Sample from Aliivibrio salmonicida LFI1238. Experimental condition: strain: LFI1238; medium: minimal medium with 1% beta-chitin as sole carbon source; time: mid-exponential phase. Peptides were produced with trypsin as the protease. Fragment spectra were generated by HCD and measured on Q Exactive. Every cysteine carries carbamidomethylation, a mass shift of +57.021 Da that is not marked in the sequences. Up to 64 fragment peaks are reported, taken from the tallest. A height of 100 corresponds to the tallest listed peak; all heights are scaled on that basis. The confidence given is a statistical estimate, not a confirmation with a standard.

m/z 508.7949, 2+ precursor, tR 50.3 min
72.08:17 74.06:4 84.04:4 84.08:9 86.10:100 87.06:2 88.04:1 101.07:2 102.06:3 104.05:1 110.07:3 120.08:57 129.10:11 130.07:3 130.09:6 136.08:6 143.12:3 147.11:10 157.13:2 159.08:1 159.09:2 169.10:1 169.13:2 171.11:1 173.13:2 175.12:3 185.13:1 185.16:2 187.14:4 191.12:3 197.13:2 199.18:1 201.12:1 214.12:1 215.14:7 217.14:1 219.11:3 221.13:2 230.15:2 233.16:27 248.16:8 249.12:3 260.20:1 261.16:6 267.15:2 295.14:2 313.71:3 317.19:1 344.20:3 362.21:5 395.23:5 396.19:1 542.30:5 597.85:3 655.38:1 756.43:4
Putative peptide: LFTLFFTK (near certain)
Elemental formula: C53H77N9O11
Error: +1.0 ppm
Intensity explained: 77%
Source protein: Signal transduction protein, histidine kinase (VSAL_II0504, B6ERC5)
Location: 941-948
Species: Aliivibrio salmonicida
Measured neutral mass: 1015.575 Da
Residues the ladder does not order: L1-F2
Peaks accounted for: imm. T = 74.06 | imm. K-NH3 = 84.08 | imm. L/I = 86.10 | imm. F = 120.08 | y1-H2O = 129.10 | y1-NH3 = 130.09 | y1 = 147.11 | int TL-CO = 187.14 | int TL-H2O = 197.13 | int TL = 215.14 | int FT-CO = 221.13 | y2-H2O = 230.15 | a2 = 233.16 | y2 = 248.16 | int FT = 249.12 | b2 = 261.16 | int FF-CO = 267.15 | int FF = 295.14 | b3-H2O = 344.20 | b3 = 362.21 | y3 = 395.23 | int FFT = 396.19 | y4 = 542.30 | y5 = 655.38 | y6 = 756.43